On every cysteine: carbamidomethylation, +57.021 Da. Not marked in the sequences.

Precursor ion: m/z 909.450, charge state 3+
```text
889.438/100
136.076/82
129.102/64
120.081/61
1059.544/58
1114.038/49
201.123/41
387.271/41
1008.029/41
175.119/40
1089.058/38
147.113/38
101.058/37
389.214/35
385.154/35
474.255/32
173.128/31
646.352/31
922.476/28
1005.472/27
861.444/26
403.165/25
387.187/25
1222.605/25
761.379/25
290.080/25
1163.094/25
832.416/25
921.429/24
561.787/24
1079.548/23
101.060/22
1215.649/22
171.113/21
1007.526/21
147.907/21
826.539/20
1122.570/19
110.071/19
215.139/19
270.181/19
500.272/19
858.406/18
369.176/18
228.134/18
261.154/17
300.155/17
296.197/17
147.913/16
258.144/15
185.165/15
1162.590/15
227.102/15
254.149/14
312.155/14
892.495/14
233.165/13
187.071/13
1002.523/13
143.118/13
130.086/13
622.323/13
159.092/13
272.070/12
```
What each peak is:
147.113: y1
261.154: y2
389.214: y4
646.352: y7
761.379: y8
832.416: y9
889.438: y10
1002.523: y11
1059.544: y12
1222.605: y13
1114.038: y21^2+
201.123: b2
500.272: b5
129.102: y1-18
130.086: y1-17
296.197: b3-18
173.128: a2
228.134: int(GLG)
258.144: int(SLG)
300.155: int(LGE)
385.154: int(ECL-18)
387.187: int(SLGE)
403.165: int(ECL)
120.081: imm F
136.076: imm Y
Interpretation: ISLGEPETKECLFYGLGADGTVGANK
Match probability: 0.90
Modified residues: only the fixed ones | Chemical formula: C119H188N30O41S | Share of listed intensity explained: 51% | Species: Sulfurospirillum multivorans | Neutral mass: 2725.328 Da

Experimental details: Species in the dataset: Sulfurospirillum multivorans and Sulfurospirillum cavolei NBRC 109482. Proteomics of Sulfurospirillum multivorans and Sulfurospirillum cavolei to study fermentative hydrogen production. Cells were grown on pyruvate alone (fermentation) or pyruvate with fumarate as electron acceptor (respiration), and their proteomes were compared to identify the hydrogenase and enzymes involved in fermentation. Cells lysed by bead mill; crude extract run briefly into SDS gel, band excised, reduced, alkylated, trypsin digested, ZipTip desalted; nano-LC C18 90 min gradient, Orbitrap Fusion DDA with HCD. Sample details: material: cells; extract: crude extract, short SDS gel cleanup. Protein cleavage by trypsin. Spectra from Orbitrap Fusion, fragmentation method HCD.